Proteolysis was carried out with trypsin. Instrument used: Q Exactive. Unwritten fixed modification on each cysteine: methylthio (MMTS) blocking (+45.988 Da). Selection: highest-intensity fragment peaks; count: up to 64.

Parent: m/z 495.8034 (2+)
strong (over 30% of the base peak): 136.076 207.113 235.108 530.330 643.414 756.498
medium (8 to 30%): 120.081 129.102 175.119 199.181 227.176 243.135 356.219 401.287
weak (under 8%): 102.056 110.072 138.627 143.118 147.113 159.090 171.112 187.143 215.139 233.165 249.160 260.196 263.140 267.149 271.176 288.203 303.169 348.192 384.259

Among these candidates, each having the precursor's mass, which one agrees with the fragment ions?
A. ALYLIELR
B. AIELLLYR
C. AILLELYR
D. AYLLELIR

D, that is, AYLLELIR. Count of matched b and y ions: 5 for A, 1 for B, 1 for C and 8 for D.

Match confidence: 99%
Peak identities:
- immonium Y, 136.076
- a2, 207.113
- y6, 756.498
- y5, 643.414
- b2, 235.108
- y4, 530.330
- y1, 175.119
- int LLE, 356.219
- y3, 401.287
- int LL-28, 199.181
- int LL, 227.176
- int LE, 243.135
- b3, 348.192
- y2-17, 271.176
- y3-17, 384.259
- y2, 288.203
- immonium E, 102.056
- int LE-28, 215.139